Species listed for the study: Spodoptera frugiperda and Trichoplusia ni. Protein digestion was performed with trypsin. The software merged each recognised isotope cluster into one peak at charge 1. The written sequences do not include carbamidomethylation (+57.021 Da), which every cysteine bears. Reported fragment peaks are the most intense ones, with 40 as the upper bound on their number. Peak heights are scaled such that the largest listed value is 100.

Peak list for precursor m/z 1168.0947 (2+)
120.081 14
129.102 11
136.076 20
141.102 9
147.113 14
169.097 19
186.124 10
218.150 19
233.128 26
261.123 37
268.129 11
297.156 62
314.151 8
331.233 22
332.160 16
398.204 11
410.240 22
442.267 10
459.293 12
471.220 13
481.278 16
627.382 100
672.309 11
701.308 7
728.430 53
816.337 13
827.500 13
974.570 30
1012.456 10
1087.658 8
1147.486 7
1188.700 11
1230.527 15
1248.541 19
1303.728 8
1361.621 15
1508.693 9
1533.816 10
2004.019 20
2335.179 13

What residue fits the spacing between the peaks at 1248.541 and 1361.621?
Spacing 113.080 -> leucine or isoleucine (L/I), residue mass 113.084.

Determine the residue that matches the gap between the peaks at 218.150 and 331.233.
Gap: 113.083 | Match: leucine or isoleucine (L/I) | Residue mass: 113.084

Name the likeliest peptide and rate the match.
YPAPSTGQTEDTIFVTPAQLAK (prob. 99%)

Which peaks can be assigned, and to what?
immonium F 120.081 | y1-H2O 129.102 | immonium Y 136.076 | internal-PA-CO 141.102 | y1 147.113 | internal-PA 169.097 | y2 218.150 | a2 233.128 | b2 261.123 | internal-PAQ 297.156 | b3-H2O 314.151 | y3 331.233 | b3 332.160 | internal-TPAQ 398.204 | internal-PAQL 410.240 | y4-NH3 442.267 | y4 459.293 | internal-PSTGQ 471.220 | internal-PAQLA 481.278 | y6 627.382 | y7 728.430 | y8 827.500 | y9 974.570 | y10 1087.658 | b11 1147.486 | y11 1188.700 | b12-H2O 1230.527 | b12 1248.541 | y12 1303.728 | b13 1361.621 | b14 1508.693 | y14 1533.816 | y19 2004.019 | precursor 2335.179

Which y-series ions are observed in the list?
y1, y2, y3, y4, y6, y7, y8, y9, y10, y11, y12, y14 and y19.

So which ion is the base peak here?
Peak at m/z 627.382, assigned y6: the last 6 residues (PAQLAK), charge 1+.

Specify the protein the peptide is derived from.
Dynactin subunit 1 (LOC126912239, A0A9R0E634, Spodoptera frugiperda), residues 1300 to 1321.